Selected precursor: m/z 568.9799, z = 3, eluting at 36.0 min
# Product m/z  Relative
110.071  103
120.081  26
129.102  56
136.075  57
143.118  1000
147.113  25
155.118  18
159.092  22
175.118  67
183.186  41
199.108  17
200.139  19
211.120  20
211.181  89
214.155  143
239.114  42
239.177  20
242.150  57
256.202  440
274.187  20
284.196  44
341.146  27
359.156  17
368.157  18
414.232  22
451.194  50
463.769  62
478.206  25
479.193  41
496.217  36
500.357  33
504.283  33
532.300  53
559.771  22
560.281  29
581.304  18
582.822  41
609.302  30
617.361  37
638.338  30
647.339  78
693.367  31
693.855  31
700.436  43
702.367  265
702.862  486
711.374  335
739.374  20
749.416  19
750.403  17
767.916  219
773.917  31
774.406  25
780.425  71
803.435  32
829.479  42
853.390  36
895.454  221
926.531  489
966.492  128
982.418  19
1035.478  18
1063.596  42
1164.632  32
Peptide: (+57.02)-LIQETHPEAELIVR
Estimated probability: 0.85
Could also be: none in contention
PTMs: carbamidomethylation on the N-terminus; Formula: C75H125N21O24; Bond coverage: 11 of 13; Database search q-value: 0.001; Observed mass: 1703.918 Da
Ions assigned:
- 110.071: imm(H)
- 143.118: a1
- 175.118: y1
- 211.120: TH-CO internal
- 214.155: IQ-CO internal
- 239.114: TH internal
- 242.150: IQ internal
- 256.202: a2
- 274.187: y2
- 284.196: b2
- 341.146: QET-H2O internal
- 359.156: QET internal
- 368.157: ETH internal
- 463.769: y8²⁺
- 496.217: QETH internal
- 500.357: y4
- 532.300: y9²⁺
- 582.822: y10²⁺
- 638.338: y11-H2O²⁺
- 647.339: y11²⁺
- 700.436: y6
- 702.367: y12-H2O²⁺
- 702.862: y12-NH3²⁺
- 711.374: y12²⁺
- 767.916: y13²⁺
- 829.479: y7
- 926.531: y8
- 1063.596: y9
- 1164.632: y10

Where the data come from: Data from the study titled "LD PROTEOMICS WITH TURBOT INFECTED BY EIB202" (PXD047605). The biological source of the sample is Scophthalmus maximus. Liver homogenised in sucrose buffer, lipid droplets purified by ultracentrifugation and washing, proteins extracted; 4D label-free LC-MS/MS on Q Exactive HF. Recorded for this sample: material: liver lipid droplets; time: 48 hours post-injection; treatment: PBS injection (control). The protease used was trypsin. Acquired on Q Exactive HF with HCD.